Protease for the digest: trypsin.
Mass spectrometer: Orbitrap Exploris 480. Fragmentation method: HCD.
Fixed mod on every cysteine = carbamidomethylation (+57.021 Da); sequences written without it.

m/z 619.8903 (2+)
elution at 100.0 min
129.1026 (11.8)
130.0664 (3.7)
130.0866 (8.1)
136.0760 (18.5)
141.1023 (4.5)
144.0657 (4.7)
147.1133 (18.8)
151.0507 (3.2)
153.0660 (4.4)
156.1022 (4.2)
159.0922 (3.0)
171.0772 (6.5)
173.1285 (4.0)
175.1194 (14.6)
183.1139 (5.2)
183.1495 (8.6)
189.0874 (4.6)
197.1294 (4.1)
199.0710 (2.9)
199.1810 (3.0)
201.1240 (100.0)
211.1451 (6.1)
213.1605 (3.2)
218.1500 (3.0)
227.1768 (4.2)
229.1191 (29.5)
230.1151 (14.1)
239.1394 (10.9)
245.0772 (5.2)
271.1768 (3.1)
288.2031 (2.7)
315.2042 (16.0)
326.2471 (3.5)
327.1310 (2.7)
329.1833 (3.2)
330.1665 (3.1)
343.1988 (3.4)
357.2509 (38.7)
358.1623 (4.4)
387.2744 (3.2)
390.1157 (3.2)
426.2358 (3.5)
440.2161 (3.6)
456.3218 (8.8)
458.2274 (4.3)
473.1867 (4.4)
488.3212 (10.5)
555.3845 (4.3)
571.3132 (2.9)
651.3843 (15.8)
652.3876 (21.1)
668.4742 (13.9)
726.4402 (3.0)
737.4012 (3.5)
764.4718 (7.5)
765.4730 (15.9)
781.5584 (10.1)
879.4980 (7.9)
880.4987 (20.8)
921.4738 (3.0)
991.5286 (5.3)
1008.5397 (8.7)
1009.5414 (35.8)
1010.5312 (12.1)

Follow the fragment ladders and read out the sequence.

Given a precursor m/z of 619.8903 and a charge of 2+, the neutral mass equals 1237.766 Da.

y ladder as read from the C-terminus, with water plus a proton (19.018) as the base:
y1 147.1133: +128.0955 = K
y3 357.2509: +210.1376 = a gap that could be L/I + P
y4 456.3218: +99.0709 = V
y5 555.3845: +99.0627 = V
y6 668.4742: +113.0897 = L/I
y7 781.5584: +113.0842 = L/I
From the end of the y ladder to the whole peptide (MH+): 457.21 = a gap, left open

b fragments, read from the N-terminus, starting with one proton (1.007):
b2 229.1191: +228.1118 = a gap that could be D + L/I, or E + V, or M + P
b3 330.1665: +101.0474 = T
b4 458.2274: +128.0609 = Q
b5 571.3132: +113.0858 = L/I

What the steps support is (228.1118 Da)TQLLVV(210.1376 Da)K; they leave the rest open. Each L may be isoleucine.

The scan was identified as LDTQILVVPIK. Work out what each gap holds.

LD weighs 228.111, for the gap of 228.1118.
PI weighs 210.137, for the gap of 210.1376.
Whole peptide: calculated 1237.765 Da, measured 1237.766.

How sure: secure, 99%
Peak annotations: y1-H2O = 129.1026, y1-NH3 = 130.0866, y1 = 147.1133, a2 = 201.1240, b2 = 229.1191, int ILV = 326.2471, b3 = 330.1665, int TQI = 343.1988, y3 = 357.2509, b4-H2O = 440.2161, y4 = 456.3218, b4 = 458.2274, y5 = 555.3845, b5 = 571.3132, y6 = 668.4742, y7 = 781.5584
Likely also present: DIEDLYTVIR, 2+, precursor 618.83. Ions: y1 = 175.1194, y2 = 288.2031, b3 = 358.1623, y3 = 387.2744, b4 = 473.1867, y4 = 488.3212, y5 = 651.3843, y6 = 764.4718, y7 = 879.4980, y8 = 1008.5397